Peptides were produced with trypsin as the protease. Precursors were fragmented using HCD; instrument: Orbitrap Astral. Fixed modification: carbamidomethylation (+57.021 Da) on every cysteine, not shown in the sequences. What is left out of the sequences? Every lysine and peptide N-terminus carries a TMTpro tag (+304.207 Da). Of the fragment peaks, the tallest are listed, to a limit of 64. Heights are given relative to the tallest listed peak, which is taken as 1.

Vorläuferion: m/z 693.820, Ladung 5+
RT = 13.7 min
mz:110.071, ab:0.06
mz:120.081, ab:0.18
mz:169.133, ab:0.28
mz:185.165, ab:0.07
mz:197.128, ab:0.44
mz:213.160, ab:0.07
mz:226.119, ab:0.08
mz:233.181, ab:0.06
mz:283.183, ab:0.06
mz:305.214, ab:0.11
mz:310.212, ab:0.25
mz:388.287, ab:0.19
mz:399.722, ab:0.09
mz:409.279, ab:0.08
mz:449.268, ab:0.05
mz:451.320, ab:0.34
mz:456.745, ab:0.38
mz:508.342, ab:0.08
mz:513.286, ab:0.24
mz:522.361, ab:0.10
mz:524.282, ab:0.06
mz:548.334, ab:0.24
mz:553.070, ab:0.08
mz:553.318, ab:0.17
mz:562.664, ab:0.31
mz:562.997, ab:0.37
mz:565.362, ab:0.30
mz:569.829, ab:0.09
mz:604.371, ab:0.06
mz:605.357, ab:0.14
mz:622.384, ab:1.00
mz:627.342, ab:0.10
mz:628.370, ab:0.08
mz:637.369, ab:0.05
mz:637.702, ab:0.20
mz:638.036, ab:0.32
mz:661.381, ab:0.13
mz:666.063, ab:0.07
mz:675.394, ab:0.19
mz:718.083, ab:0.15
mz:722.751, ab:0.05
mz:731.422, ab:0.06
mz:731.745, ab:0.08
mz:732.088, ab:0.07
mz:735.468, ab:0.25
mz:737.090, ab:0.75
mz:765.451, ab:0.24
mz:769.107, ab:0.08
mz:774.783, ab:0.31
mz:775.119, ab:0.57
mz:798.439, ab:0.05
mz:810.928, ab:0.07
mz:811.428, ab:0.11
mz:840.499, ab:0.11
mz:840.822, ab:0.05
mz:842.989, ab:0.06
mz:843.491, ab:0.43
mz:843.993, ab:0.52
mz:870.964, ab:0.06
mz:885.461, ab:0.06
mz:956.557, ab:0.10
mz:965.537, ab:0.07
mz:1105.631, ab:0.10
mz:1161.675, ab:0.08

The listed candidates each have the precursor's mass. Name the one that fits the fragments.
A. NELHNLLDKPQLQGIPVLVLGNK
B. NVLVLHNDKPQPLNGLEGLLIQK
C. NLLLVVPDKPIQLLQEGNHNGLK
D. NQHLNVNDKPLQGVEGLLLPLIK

A, which is NELHNLLDKPQLQGIPVLVLGNK. b and y ions matched in the spectrum: 20 for A, 2 for B, 2 for C and 2 for D.

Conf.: firm
What each peak is:
451.320  y1
565.362  y2
283.183  y2++
622.384  y3
735.468  y4
661.381  b3
798.439  b4
399.722  b4++
456.745  b5++
513.286  b6++
569.829  b7++
627.342  b8++
843.491  b9++
562.664  b9+++
637.702  b11+++
675.394  b12+++
718.083  b13+++
737.090  b14+++
1161.675  b15++
774.783  b15+++
548.334  y2-NH3
604.371  y3-H2O
605.357  y3-NH3
169.133  internal PV-CO
185.165  internal VL-CO
197.128  internal PV
213.160  internal VL
226.119  internal PQ
310.212  internal IPV
409.279  internal PVLV
522.361  internal PVLVL
524.282  internal PQLQG
637.369  internal PQLQGI
110.071  Imm-H
305.214  whole tag
562.997  b9+++ iso1
638.036  b11+++ iso1
775.119  b15+++ iso1
843.993  b9++ iso1